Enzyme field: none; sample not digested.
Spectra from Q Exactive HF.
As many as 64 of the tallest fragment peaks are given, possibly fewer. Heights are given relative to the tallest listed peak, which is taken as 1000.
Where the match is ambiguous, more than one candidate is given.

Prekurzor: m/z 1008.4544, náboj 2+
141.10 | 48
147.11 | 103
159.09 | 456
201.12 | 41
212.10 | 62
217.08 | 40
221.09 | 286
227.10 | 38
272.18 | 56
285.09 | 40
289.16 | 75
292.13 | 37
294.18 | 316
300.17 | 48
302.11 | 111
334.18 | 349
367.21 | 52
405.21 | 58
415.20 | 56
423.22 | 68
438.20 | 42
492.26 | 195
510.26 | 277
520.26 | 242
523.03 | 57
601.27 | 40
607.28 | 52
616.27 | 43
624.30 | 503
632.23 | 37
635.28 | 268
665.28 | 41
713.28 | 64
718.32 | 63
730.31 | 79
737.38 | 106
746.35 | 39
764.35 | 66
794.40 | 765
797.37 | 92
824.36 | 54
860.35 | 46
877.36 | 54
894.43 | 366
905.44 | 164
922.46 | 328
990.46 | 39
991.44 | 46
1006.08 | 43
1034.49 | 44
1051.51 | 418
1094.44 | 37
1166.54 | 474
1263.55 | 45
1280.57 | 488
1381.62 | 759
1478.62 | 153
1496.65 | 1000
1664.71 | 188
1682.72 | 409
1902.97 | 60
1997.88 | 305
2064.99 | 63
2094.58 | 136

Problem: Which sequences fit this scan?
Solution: YGLWDTNDEQGLNSEFK
How sure: 0.99
Could also be: n/a

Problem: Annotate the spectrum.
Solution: y1 = 147.11 | y2 = 294.18 | y3 = 423.22 | y4 = 510.26 | y5 = 624.30 | y6 = 737.38 | y7 = 794.40 | y8 = 922.46 | y9 = 1051.51 | y10 = 1166.54 | y11 = 1280.57 | y12 = 1381.62 | y13 = 1496.65 | b2 = 221.09 | b3 = 334.18 | b4 = 520.26 | b5 = 635.28 | b9 = 1094.44 | y3-H2O = 405.21 | y5-NH3 = 607.28 | y8-NH3 = 905.44 | y9-NH3 = 1034.49 | y11-NH3 = 1263.55 | y14-H2O = 1664.71 | b6-H2O = 718.32 | a4 = 492.26 | int(DT) = 217.08 | int(LW-CO) = 272.18 | int(LW) = 300.17 | int(WD) = 302.11 | int(LWD) = 415.20 | W immonium = 159.09

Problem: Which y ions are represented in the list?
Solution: y1, y2, y3, y4, y5, y6, y7, y8, y9, y10, y11, y12 and y13.

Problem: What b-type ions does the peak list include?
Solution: b2, b3, b4, b5 and b9.

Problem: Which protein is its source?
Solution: YLP motif-containing protein 1 (YLPM1, P49750), residues 1580 to 1596.

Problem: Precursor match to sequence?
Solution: A theoretical m/z of 1008.4527 puts the error at +1.7 ppm.